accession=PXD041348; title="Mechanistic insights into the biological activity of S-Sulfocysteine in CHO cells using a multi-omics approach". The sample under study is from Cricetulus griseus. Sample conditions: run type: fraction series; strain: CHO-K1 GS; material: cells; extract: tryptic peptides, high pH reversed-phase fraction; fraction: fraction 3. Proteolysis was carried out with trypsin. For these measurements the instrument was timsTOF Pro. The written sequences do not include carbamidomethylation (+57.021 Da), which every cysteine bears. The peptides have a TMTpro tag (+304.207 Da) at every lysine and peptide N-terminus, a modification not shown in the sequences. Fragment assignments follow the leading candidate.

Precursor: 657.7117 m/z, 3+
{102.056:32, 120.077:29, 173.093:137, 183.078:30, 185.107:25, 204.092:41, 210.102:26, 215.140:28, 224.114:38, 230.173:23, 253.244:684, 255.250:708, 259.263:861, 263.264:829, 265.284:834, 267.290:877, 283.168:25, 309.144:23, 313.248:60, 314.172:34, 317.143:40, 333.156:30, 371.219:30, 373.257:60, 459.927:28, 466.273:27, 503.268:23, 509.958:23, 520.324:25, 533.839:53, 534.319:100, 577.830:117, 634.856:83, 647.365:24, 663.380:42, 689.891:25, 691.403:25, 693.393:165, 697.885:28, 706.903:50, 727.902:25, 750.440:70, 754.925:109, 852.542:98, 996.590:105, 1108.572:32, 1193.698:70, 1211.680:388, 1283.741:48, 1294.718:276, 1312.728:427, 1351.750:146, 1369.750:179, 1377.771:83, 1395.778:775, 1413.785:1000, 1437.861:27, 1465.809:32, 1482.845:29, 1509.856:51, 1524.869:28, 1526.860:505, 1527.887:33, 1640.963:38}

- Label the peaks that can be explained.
  b2 +KD (852.542); b4 +GS (996.590); b5(2+) +A (534.319); b6(2+) +S (577.830); b7 +G (1211.680); b8 +T (1312.728); b9 +T (1413.785); b10 +L (1526.860); y3-H2O (314.172); b8-H2O (1294.718); b9-H2O (1395.778); b10-H2O(2+) (754.925); internal-ASGT (317.143); imm E (102.056)

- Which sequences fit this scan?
  KDGSASGTTLLEAL [98%]

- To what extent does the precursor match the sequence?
  Using the theoretical m/z of 657.7133, one obtains an error of -2.5 ppm.

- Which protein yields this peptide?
  Elongation factor 1-alpha 1 (EEF1A1, P62629), residues 219 to 232; it is shared, with other genes numbering 6.